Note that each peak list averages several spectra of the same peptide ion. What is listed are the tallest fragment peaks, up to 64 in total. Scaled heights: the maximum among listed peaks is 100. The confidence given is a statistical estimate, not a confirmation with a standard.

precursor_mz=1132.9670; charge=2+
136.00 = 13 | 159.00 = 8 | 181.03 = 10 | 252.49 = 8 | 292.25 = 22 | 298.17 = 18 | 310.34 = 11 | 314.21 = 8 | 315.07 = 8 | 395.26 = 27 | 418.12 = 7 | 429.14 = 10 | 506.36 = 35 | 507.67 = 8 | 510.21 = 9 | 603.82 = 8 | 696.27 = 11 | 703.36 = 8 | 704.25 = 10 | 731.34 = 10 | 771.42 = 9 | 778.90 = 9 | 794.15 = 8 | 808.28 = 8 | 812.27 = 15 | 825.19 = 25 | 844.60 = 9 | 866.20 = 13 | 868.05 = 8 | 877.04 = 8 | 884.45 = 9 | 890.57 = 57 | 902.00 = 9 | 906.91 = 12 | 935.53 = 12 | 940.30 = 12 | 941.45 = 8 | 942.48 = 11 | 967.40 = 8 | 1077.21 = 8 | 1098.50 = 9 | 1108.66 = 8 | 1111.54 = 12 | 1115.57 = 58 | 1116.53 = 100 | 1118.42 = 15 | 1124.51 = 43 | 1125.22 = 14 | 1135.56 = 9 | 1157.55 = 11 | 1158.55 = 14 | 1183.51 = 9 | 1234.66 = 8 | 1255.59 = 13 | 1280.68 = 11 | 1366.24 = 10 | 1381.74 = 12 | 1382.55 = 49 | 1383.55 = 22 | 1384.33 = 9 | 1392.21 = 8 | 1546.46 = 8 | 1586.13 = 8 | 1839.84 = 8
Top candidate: YQWQNYGAANEN[+0.9840]EWDGYR [0.70]; else YQWQNYGAAN[+0.9840]ENEWDGYR [0.15]
From protein: Nucleoside-specific channel-forming protein Tsx (tsx, P0A927)
Protein positions: 169-186
Taxon: Escherichia coli
What each peak is under the best match:
136.00 = 13 "n/a" | 159.00 = 8 "imm W" | 181.03 = 10 "n/a" | 252.49 = 8 "n/a" | 292.25 = 22 "b2" | 298.17 = 18 "n/a" | 310.34 = 11 "n/a" | 314.21 = 8 "n/a" | 315.07 = 8 "n/a" | 395.26 = 27 "y3" | 418.12 = 7 "n/a" | 429.14 = 10 "n/a" | 506.36 = 35 "n/a" | 507.67 = 8 "n/a" | 510.21 = 9 "y4" | 603.82 = 8 "n/a" | 696.27 = 11 "y5" | 703.36 = 8 "b5-NH3" | 704.25 = 10 "n/a" | 731.34 = 10 "n/a" | 771.42 = 9 "n/a" | 778.90 = 9 "n/a" | 794.15 = 8 "n/a" | 808.28 = 8 "y6-NH3" | 812.27 = 15 "n/a" | 825.19 = 25 "y6" | 844.60 = 9 "n/a" | 866.20 = 13 "b6-NH3" | 868.05 = 8 "n/a" | 877.04 = 8 "n/a" | 884.45 = 9 "n/a" | 890.57 = 57 "n/a" | 902.00 = 9 "n/a" | 906.91 = 12 "n/a" | 935.53 = 12 "n/a" | 940.30 = 12 "y7 or b7" | 941.45 = 8 "n/a" | 942.48 = 11 "n/a" | 967.40 = 8 "n/a" | 1077.21 = 8 "n/a" | 1098.50 = 9 "n/a" | 1108.66 = 8 "n/a" | 1111.54 = 12 "n/a" | 1115.57 = 58 "n/a" | 1116.53 = 100 "n/a" | 1118.42 = 15 "n/a" | 1124.51 = 43 "n/a" | 1125.22 = 14 "n/a" | 1135.56 = 9 "n/a" | 1157.55 = 11 "n/a" | 1158.55 = 14 "n/a" | 1183.51 = 9 "y9" | 1234.66 = 8 "n/a" | 1255.59 = 13 "n/a" | 1280.68 = 11 "n/a" | 1366.24 = 10 "n/a" | 1381.74 = 12 "n/a" | 1382.55 = 49 "y12" | 1383.55 = 22 "y12 iso1" | 1384.33 = 9 "n/a" | 1392.21 = 8 "n/a" | 1546.46 = 8 "n/a" | 1586.13 = 8 "n/a" | 1839.84 = 8 "n/a"

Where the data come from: Source organism: Escherichia coli. The spectra were recorded with HCD fragmentation. MS2 resolution: low (0.5 m/z tolerance).